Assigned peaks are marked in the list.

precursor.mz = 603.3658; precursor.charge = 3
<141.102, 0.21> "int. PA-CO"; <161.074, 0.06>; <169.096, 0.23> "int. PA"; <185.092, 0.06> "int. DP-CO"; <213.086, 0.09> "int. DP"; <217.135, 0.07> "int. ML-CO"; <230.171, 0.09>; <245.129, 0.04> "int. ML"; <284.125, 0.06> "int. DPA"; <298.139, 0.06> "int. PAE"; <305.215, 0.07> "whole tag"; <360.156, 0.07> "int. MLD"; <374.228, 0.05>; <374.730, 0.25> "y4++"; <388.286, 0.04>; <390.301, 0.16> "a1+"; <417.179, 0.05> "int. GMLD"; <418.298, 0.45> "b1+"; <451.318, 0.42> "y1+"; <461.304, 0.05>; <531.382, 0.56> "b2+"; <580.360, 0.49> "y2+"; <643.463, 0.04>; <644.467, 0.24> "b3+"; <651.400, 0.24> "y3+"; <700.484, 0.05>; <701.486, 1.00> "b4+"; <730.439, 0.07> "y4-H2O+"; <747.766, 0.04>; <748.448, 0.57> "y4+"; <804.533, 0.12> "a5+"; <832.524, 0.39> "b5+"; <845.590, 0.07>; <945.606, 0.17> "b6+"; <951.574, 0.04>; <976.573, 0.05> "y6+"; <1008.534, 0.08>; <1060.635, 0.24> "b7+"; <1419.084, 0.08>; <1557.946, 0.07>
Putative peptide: [+304.2071]-ILLGMLDPAEK[+304.2071]
Reliability: confident, 99%
Matched intensity: 89% | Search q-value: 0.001 | Organism: Homo sapiens | Cleavage: one end was not made by the enzyme

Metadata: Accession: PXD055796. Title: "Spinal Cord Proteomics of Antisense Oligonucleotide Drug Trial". The biological source of the sample is Homo sapiens. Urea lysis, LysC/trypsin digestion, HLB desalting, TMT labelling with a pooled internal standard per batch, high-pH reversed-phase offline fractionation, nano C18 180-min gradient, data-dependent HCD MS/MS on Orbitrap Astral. Experimental condition: run type: fraction series; material: spinal cord tissue; extract: high-pH reversed-phase peptide fraction; fraction: 28. Digestion enzyme: trypsin. Acquisition details: instrument Orbitrap Astral, fragmentation HCD.